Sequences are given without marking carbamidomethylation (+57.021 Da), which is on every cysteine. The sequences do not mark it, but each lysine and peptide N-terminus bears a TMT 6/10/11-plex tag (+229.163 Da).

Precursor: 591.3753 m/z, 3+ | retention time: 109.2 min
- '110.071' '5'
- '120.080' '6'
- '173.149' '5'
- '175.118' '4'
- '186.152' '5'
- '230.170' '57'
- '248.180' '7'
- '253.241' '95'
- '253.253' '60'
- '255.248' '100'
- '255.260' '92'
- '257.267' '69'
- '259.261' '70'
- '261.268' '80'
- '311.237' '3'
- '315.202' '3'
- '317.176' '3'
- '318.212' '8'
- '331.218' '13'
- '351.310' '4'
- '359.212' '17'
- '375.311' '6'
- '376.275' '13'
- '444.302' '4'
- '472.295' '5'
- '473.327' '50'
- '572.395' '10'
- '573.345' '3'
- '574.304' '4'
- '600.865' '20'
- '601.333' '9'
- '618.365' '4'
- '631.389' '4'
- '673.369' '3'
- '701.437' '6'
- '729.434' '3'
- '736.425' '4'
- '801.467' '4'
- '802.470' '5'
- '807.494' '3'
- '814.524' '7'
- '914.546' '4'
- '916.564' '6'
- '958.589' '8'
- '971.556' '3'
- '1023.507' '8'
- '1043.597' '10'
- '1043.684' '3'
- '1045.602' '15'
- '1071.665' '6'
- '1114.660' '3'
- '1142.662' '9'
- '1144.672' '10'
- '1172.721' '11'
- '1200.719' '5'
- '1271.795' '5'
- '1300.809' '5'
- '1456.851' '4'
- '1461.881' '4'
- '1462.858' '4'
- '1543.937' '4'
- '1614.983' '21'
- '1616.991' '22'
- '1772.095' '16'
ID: ELEKLEVPK
Confidence: 99%
Elemental formula: C73[13C]12H145N14[15N]3O22 | Calculated mass: 1771.1064 Da | Precursor error: -1.3 ppm | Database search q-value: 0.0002 | Protein: HMG box domain-containing protein (MGAL_10B092212A, A0A8B6GU25) | Location: 78-86 | Taxon: Mytilus galloprovincialis | Order not shown by the fragments: none
Peak annotations:
- '110.071' '5' ?
- '120.080' '6' ?
- '173.149' '5' ?
- '175.118' '4' ?
- '186.152' '5' ?
- '230.170' '57' intact tag
- '248.180' '7' ?
- '253.241' '95' ?
- '253.253' '60' ?
- '255.248' '100' ?
- '255.260' '92' ?
- '257.267' '69' ?
- '259.261' '70' ?
- '261.268' '80' ?
- '311.237' '3' ?
- '315.202' '3' ?
- '317.176' '3' ?
- '318.212' '8' ?
- '331.218' '13' a1+
- '351.310' '4' ?
- '359.212' '17' b1+
- '375.311' '6' ?
- '376.275' '13' y1+
- '444.302' '4' a2+
- '472.295' '5' b2+
- '473.327' '50' y2+
- '572.395' '10' y3+
- '573.345' '3' a3+
- '574.304' '4' ?
- '600.865' '20' b6++
- '601.333' '9' b3+
- '618.365' '4' ?
- '631.389' '4' ?
- '673.369' '3' ?
- '701.437' '6' y4+
- '729.434' '3' ?
- '736.425' '4' ?
- '801.467' '4' ?
- '802.470' '5' ?
- '807.494' '3' ?
- '814.524' '7' y5+
- '914.546' '4' ?
- '916.564' '6' ?
- '958.589' '8' b4+
- '971.556' '3' ?
- '1023.507' '8' ?
- '1043.597' '10' ?
- '1043.684' '3' ?
- '1045.602' '15' ?
- '1071.665' '6' ?
- '1114.660' '3' ?
- '1142.662' '9' ?
- '1144.672' '10' ?
- '1172.721' '11' a6+
- '1200.719' '5' b6+
- '1271.795' '5' ?
- '1300.809' '5' y7+
- '1456.851' '4' ?
- '1461.881' '4' ?
- '1462.858' '4' ?
- '1543.937' '4' ?
- '1614.983' '21' ?
- '1616.991' '22' ?
- '1772.095' '16' ?

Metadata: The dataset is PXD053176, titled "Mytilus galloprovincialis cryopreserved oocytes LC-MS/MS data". Taxon: Mytilus galloprovincialis. Conditions of this sample: material: oocytes; multiplexed conditions: seawater control, DMSO 1.5 M, ethylene glycol 1.5 M, each cryoprotectant with flash freezing or monitored slow freezing; fraction: 5. Digested with trypsin. The measurements were made on LTQ Orbitrap Elite.